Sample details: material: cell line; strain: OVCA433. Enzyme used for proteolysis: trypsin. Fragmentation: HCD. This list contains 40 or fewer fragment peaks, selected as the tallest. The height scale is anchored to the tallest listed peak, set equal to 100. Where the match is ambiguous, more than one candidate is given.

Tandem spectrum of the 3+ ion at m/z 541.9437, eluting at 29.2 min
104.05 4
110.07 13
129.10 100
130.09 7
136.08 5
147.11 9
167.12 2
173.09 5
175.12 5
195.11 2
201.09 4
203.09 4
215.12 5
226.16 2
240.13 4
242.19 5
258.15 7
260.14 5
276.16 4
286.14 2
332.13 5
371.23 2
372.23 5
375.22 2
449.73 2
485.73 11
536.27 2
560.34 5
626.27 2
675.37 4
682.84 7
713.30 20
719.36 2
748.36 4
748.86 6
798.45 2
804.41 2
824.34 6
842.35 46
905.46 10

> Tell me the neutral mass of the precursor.
Subtract 1.00728 from the m/z and multiply the result by 3: 1622.809 Da.

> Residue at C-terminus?
Lysine (K).

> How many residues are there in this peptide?
Residue count: 14.

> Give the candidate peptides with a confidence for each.
KMAEMKTEDGKVEK (confidence 0.99)

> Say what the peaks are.
104.05: imm(M)
129.10: y1-H2O
130.09: y1-NH3
147.11: y1
258.15: y2-H2O
260.14: b2
276.16: y2
332.13: int MAE
375.22: y3
536.27: p-NH3+++
560.34: y5
675.37: y6
682.84: y12++
719.36: b6
748.36: y13++
748.86: y13++ M+1
804.41: y7
905.46: y8
Another precursor seems to contribute: LKESYC[+57.0215]QR [z=2] - y1 175.12, b2 242.19, b3 371.23, y4 626.27, y5 713.30, y6 842.35